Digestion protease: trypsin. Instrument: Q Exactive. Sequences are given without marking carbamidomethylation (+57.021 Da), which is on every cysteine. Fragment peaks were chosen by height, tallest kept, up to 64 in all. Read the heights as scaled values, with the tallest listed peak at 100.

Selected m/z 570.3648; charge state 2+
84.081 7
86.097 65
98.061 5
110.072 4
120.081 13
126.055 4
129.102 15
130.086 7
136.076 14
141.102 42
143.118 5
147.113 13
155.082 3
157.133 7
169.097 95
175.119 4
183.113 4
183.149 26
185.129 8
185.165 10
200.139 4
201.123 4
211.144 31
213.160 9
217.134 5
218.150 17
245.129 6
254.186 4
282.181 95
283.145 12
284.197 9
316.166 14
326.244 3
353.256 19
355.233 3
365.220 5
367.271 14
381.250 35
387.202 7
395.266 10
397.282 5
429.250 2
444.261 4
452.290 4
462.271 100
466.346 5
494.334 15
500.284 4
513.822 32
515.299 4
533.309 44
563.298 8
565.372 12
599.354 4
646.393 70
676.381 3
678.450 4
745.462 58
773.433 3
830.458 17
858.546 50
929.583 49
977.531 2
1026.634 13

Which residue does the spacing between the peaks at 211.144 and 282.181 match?
Subtraction gives 71.037, which matches the residue mass of alanine (A) (71.037).

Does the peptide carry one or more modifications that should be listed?
Modifications to report: none.

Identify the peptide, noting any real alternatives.
1. IPALVIAPFAK - 99%

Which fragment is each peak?
84.081  immonium K-NH3
86.097  immonium L/I
120.081  immonium F
129.102  y1-H2O
130.086  y1-NH3
141.102  PA-CO internal
147.113  y1
157.133  AL-CO internal
169.097  PA internal
183.149  a2
185.129  AL internal
185.165  LV-CO internal
200.139  y2-H2O
201.123  y2-NH3
211.144  b2
213.160  LV internal
217.134  PF-CO internal
218.150  y2
245.129  PF internal
254.186  a3
282.181  b3
284.197  ALV internal
316.166  APF internal
326.244  LVI internal
365.220  y3
367.271  a4
381.250  PALV internal
387.202  APFA internal
395.266  b4
397.282  ALVI internal
429.250  IAPF internal
444.261  y4-H2O
462.271  y4
494.334  b5
513.822  y10^2
533.309  y5
565.372  PALVIA internal
646.393  y6
678.450  b7
745.462  y7
858.546  y8
929.583  y9
1026.634  y10

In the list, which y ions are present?
y1, y2, y3, y4, y5, y6, y7, y8, y9 and y10.